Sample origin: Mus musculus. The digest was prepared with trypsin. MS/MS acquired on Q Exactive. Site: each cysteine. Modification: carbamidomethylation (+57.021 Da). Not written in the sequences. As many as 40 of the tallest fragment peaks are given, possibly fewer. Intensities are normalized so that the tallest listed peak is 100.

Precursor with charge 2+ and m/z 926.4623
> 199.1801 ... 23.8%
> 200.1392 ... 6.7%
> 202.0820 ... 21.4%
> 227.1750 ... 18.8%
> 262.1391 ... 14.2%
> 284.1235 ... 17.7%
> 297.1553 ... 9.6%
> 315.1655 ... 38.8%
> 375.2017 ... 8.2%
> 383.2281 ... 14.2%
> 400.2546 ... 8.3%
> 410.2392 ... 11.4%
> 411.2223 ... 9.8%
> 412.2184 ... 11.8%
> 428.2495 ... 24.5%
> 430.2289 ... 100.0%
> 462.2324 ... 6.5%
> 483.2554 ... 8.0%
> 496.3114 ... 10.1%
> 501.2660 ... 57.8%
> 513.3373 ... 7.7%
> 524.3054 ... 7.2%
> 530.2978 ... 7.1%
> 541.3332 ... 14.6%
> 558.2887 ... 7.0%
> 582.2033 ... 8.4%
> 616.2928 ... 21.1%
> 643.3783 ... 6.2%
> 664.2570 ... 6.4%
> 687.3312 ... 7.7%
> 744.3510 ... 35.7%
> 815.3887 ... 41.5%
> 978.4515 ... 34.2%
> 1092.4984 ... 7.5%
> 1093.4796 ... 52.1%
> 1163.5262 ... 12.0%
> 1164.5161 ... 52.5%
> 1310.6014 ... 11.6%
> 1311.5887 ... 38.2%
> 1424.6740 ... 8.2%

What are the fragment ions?
199.1801 a2+, 202.0820 internal SN, 227.1750 b2+, 262.1391 y2+, 284.1235 internal DAP, 315.1655 y3-H2O+, 375.2017 internal NLF, 400.2546 a4+, 410.2392 b4-H2O+, 411.2223 b4-NH3+, 412.2184 y4-H2O+, 428.2495 b4+, 430.2289 y4+, 462.2324 internal SNLF, 483.2554 y5-H2O+, 501.2660 y5+, 513.3373 a5+, 524.3054 b5-NH3+, 541.3332 b5+, 616.2928 y6+, 687.3312 y7+, 744.3510 y8+, 815.3887 y9+, 978.4515 y10+, 1093.4796 y11+, 1164.5161 y12+, 1311.5887 y13+, 1424.6740 y14+

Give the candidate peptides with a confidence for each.
- LLSNLFAN(deam)YAGADAPADK | 0.99